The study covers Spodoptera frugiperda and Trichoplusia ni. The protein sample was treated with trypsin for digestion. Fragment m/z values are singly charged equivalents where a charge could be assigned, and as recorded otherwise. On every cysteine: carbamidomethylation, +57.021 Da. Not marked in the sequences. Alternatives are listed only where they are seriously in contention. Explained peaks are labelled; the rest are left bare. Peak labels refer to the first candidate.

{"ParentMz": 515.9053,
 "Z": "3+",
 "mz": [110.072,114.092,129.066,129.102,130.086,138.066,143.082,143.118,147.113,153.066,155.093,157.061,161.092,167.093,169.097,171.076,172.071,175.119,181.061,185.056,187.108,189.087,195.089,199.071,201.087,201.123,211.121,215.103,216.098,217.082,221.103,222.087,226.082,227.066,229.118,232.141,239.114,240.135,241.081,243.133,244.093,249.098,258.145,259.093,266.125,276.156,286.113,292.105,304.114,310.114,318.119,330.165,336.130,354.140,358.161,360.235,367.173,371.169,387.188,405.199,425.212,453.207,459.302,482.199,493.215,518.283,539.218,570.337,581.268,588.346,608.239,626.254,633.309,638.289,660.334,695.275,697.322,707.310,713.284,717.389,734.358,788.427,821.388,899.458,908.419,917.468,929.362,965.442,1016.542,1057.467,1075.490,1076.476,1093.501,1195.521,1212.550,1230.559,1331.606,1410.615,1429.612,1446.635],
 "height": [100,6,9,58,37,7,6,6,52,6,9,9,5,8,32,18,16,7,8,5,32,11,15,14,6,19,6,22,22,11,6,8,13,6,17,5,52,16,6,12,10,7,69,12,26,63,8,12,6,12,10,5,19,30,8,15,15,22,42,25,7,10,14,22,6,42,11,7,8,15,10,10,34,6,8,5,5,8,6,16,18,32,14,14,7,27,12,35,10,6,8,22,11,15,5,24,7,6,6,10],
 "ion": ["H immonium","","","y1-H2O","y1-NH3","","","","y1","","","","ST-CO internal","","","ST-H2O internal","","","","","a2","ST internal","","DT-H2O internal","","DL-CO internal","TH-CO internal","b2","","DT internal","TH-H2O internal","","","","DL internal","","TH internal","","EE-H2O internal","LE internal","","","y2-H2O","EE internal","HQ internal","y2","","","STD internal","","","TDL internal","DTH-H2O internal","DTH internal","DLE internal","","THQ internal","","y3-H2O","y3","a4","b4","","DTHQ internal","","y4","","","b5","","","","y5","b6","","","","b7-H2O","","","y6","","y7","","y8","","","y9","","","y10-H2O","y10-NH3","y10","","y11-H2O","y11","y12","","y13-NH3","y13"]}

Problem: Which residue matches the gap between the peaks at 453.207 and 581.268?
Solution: It works out to 128.061, which fits glutamine (Q) (residue mass 128.059).

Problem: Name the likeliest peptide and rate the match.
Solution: VDTHQGSSTDLEEK [high, 99%]